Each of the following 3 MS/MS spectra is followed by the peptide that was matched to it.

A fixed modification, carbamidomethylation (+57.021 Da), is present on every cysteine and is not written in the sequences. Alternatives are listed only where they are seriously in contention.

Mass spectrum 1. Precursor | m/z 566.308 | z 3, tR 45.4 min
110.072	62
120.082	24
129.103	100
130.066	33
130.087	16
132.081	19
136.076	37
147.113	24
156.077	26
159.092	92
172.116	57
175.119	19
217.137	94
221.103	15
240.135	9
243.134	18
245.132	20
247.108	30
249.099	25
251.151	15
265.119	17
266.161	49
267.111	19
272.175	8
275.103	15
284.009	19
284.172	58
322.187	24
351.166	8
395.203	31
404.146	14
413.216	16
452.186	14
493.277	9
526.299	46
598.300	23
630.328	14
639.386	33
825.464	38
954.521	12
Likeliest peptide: MIKEQIEWLIEHK
Match probability: 0.99
Other candidates: none
PTMs: none
Explained intensity: 64%
Protein match: Cullin-5 (CUL5, Q93034)
Location: 752-764
Stretches of unproven order: M1-I2, K3-Q5, I6-E7
Explained peaks: 110.072 [Imm-H], 129.103 [y1-H2O], 130.087 [y1-NH3], 147.113 [y1], 159.092 [Imm-W], 217.137 [a2], 243.134 [int(IE)], 245.132 [b2], 249.099 [int(EH-H2O)], 266.161 [y2-H2O], 267.111 [int(EH)], 284.172 [y2], 395.203 [y3-H2O], 413.216 [y3], 493.277 [int(LIEH)], 526.299 [y4], 630.328 [b5], 639.386 [y5], 825.464 [y6]

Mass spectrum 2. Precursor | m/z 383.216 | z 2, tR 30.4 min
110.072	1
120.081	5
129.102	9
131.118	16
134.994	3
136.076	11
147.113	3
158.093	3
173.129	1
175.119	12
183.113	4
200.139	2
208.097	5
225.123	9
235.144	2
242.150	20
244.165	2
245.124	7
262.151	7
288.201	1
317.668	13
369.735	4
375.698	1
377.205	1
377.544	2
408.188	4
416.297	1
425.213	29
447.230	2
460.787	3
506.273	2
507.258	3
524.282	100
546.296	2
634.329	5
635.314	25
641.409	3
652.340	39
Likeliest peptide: IQVYSR
Match probability: 0.99
Other candidates: none
PTMs: none
Explained intensity: 80%
Protein match: Beta-2-microglobulin (B2M, P61769)
Location: 27-32
Stretches of unproven order: none
Explained peaks: 136.076 [Imm-Y], 158.093 [y1-NH3], 175.119 [y1], 225.123 [b2-NH3], 242.150 [b2], 245.124 [y2-NH3], 262.151 [y2], 317.668 [y5-H2O++], 408.188 [y3-NH3], 425.213 [y3], 506.273 [y4-H2O], 507.258 [y4-NH3], 524.282 [y4], 634.329 [y5-H2O], 635.314 [y5-NH3], 652.340 [y5]

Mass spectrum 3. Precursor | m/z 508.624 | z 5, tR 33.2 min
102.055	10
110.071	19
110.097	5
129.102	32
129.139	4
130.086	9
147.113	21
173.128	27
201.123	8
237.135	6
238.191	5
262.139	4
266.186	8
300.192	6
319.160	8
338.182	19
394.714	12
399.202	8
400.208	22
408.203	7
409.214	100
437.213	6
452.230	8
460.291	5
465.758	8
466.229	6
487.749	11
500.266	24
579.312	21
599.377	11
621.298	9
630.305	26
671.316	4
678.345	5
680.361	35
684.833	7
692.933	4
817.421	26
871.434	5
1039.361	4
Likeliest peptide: [+42.0106]-TCVADESAENCDKSLHTLFGDK
Match probability: 0.90
Other candidates: none
PTMs: acetylation on the N-terminus
Explained intensity: 71%
Protein match: Albumin (ALB, P02768)
Location: 76-97
Stretches of unproven order: T1-S14
Explained peaks: 102.055 [Imm-E], 110.071 [Imm-H], 129.102 [y1-H2O], 130.086 [y1-NH3], 147.113 [y1], 173.128 [int(SL-CO)], 201.123 [int(SL)], 262.139 [y2], 319.160 [y3], 338.182 [int(SLH)], 400.208 [y7-H2O++], 409.214 [y7++], 465.758 [y8++], 466.229 [y4], 500.266 [y9-H2O++], 579.312 [y5], 680.361 [y6], 817.421 [y7]

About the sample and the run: The sample originates from Homo sapiens. For digestion, trypsin was used. MS2 fragmentation method: HCD.